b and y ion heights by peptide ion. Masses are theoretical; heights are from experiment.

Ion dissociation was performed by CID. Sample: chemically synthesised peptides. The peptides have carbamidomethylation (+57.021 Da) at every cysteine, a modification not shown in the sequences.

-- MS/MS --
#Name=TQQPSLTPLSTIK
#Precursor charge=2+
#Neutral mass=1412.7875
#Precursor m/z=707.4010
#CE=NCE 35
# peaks
1056.630 (100%) <y10>
592.848 (28%) <y11 2+>
658.413 (19%) <y6>
1184.688 (19%) <y11>
358.172 (16%) <b3>
759.461 (16%) <y7>
872.545 (12%) <y8>
230.114 (9%) <b2>
959.577 (8%) <y9>
655.341 (7%) <b6>
756.389 (6%) <b7>
542.257 (4%) <b5>
656.877 (2%) <y12 2+>
448.277 (2%) <y4>
528.819 (2%) <y10 2+>
1267.689 (1%) <b12>
966.525 (1%) <b9>
480.292 (1%) <y9 2+>
260.197 (1%) <y2>
561.361 (1%) <y5>
1154.605 (1%) <b11>
1053.557 (1%) <b10>
361.245 (1%) <y3>
455.225 (1%) <b4>
853.441 (1%) <b8>
436.776 (1%) <y8 2+>

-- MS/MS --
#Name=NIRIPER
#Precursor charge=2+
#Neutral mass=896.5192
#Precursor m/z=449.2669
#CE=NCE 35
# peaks
723.415 (100%) <b6>
175.119 (61%) <y1>
401.214 (35%) <y3>
384.235 (32%) <b3>
514.298 (32%) <y4>
497.319 (20%) <b4>
392.245 (6%) <y6 2+>
228.134 (6%) <b2>
335.703 (5%) <y5 2+>
594.372 (2%) <b5>
304.162 (1%) <y2>
670.399 (1%) <y5>
297.690 (1%) <b5 2+>
362.211 (1%) <b6 2+>
257.653 (1%) <y4 2+>
249.163 (1%) <b4 2+>
783.484 (1%) <y6>

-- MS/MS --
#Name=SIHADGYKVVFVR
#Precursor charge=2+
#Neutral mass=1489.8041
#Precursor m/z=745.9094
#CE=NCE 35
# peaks
645.851 (100%) <y11 2+>
967.572 (38%) <y8>
1153.636 (35%) <y10>
1082.599 (34%) <y9>
524.246 (17%) <b5>
338.182 (13%) <b3>
619.393 (9%) <y5>
520.324 (8%) <y4>
577.322 (7%) <y10 2+>
1070.563 (7%) <b10>
910.551 (6%) <y7>
702.393 (6%) <y12 2+>
421.256 (6%) <y3>
1316.700 (5%) <b12>
409.219 (5%) <b4>
971.495 (4%) <b9>
581.268 (4%) <b6>
872.426 (3%) <b8>
486.251 (3%) <b9 2+>
1290.695 (3%) <y11>
484.290 (2%) <y8 2+>
1217.631 (2%) <b11>
609.319 (1%) <b11 2+>
274.187 (1%) <y2>
747.488 (1%) <y6>
374.247 (1%) <y6 2+>
291.138 (1%) <b6 2+>
455.779 (1%) <y7 2+>

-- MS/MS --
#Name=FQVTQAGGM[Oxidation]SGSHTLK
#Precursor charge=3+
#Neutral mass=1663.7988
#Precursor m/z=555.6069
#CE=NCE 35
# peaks
695.343 (100%) <y14 2+>
645.809 (30%) <y13 2+>
276.134 (17%) <b2>
759.372 (5%) <y15 2+>
759.854 (5%) <b15 2+>
531.256 (5%) <y11 2+>
375.203 (4%) <b3>
495.737 (4%) <y10 2+>
595.285 (2%) <y12 2+>
729.389 (1%) <y7>
476.250 (1%) <b4>
642.357 (1%) <y6>
438.716 (1%) <y8 2+>
990.467 (1%) <y10>
260.197 (1%) <y2>
604.309 (1%) <b5>
498.303 (1%) <y4>
1061.504 (1%) <y11>
675.346 (1%) <b6>
361.245 (1%) <y3>
933.446 (1%) <y9>
467.227 (1%) <y9 2+>
365.198 (1%) <y7 2+>
703.312 (1%) <b14 2+>
732.367 (1%) <b7>
876.424 (1%) <y8>
585.336 (1%) <y5>
789.389 (1%) <b8>
652.788 (1%) <b13 2+>
936.424 (1%) <b9>
321.682 (1%) <y6 2+>
1023.456 (1%) <b10>
293.171 (1%) <y5 2+>
1189.563 (1%) <y12>
1080.478 (1%) <b11>
181.126 (1%) <y3 2+>
1290.611 (1%) <y13>

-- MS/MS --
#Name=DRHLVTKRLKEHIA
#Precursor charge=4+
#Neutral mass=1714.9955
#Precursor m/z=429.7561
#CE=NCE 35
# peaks
505.295 (100%) <b12 3+>
548.335 (67%) <y9 2+>
409.194 (37%) <b3>
597.870 (27%) <y10 2+>
503.799 (27%) <b8 2+>
522.278 (22%) <b4>
542.990 (19%) <b13 3+>
398.915 (10%) <y10 3+>
416.595 (10%) <b10 3+>
534.330 (9%) <y13 3+>
311.177 (8%) <b5 2+>
261.643 (6%) <b4 2+>
203.139 (6%) <y2>
482.296 (5%) <y12 3+>
654.411 (4%) <y11 2+>
469.241 (3%) <y4>
205.101 (3%) <b3 2+>
272.135 (3%) <b2>
361.701 (3%) <b6 2+>
336.202 (3%) <b8 3+>
621.347 (2%) <b5>
355.713 (2%) <y6 2+>
340.198 (2%) <y3>
459.609 (1%) <b11 3+>
624.388 (1%) <b10 2+>
235.124 (1%) <y4 2+>
332.210 (1%) <y8 3+>
299.171 (1%) <y5 2+>
174.764 (1%) <b4 3+>
284.168 (1%) <b7 3+>
688.910 (1%) <b11 2+>
289.512 (1%) <y7 3+>
757.439 (1%) <b12 2+>
722.394 (1%) <b6>
710.420 (1%) <y6>
850.489 (1%) <b7>
866.521 (1%) <y7>
207.787 (1%) <b5 3+>
137.070 (1%) <b3 3+>
800.992 (1%) <y13 2+>
1006.590 (1%) <b8>
1095.663 (1%) <y9>